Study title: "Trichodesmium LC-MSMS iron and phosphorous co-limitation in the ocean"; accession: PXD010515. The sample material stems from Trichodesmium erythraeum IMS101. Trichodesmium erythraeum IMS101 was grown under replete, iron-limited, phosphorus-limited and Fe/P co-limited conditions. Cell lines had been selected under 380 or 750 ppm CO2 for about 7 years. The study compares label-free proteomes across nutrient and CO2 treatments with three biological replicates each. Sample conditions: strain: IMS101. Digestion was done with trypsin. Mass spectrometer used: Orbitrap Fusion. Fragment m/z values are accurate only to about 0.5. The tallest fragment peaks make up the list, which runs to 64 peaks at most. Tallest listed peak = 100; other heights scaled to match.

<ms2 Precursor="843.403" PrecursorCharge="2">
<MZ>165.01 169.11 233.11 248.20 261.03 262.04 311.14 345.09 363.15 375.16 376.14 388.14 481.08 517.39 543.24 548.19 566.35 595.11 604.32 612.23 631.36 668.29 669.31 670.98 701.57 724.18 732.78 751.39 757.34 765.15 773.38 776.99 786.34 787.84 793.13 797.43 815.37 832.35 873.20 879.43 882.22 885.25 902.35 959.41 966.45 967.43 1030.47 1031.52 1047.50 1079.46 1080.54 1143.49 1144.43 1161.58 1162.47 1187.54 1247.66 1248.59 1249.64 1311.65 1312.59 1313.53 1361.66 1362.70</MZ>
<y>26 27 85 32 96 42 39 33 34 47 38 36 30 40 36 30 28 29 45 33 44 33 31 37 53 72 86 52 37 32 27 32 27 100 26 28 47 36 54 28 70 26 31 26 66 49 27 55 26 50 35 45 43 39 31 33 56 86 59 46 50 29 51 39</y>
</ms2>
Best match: M[Oxidation]INPALSQFGTTM[Oxidation]SR
Match confidence: 90%
Modifications: oxidation on M1 and oxidation on M13 | Chemical formula: C70H116N20O24S2 | Share of listed intensity explained: 19% | Cleavages seen: 6 of 14 | From protein: Aminotransferase (Tery_3688, Q10YC5) | Position in protein: 1-15
Fragment ions: 668.29 is y_6, 815.37 is y_7, 1030.47 is y_9, 1143.49 is y_10, 1311.65 is y_12, 261.03 is b_2, 375.16 is b_3, 543.24 is b_5, 797.43 is y_7-H2O, 233.11 is a_2, 1047.50 is a_10